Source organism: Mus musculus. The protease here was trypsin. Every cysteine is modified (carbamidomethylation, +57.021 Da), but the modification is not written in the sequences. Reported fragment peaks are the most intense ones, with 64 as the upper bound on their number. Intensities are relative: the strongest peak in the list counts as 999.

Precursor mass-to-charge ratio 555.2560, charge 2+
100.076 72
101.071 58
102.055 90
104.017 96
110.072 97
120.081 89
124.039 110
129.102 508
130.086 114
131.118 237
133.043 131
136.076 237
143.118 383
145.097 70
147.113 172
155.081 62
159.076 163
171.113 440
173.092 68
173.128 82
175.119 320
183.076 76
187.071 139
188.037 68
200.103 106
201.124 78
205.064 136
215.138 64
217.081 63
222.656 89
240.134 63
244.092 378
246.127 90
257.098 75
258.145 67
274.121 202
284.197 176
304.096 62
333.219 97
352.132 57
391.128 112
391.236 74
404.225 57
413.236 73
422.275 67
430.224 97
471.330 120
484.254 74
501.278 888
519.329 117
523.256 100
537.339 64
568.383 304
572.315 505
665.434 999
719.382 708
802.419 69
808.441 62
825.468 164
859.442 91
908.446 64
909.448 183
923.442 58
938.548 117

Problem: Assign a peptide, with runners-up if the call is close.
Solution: DAGM(+15.99)FAPTQR
Est. probability: 0.99

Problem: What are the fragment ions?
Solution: y4 at 501.278; y6 at 719.382; y5 at 572.315; b3 at 244.092; y1 at 175.119; a2 at 159.076; b2 at 187.071; b4 at 391.128; precursor-CH4SO²⁺ at 523.256; y8-CH4SO at 859.442; immonium F at 120.081; y4-NH3 at 484.254; y7-CH4SO at 802.419; immonium Q at 101.071; y8 at 923.442; internal-GM(+15.99)F at 352.132; y3 at 404.225
Probable co-eluting peptide: AVLCPPPVKK/2 at m/z 554.83, with y1 at 147.113; b2 at 171.113; b3 at 284.197; y4 at 471.330; y5 at 568.383; y6 at 665.434; y7 at 825.468; y8 at 938.548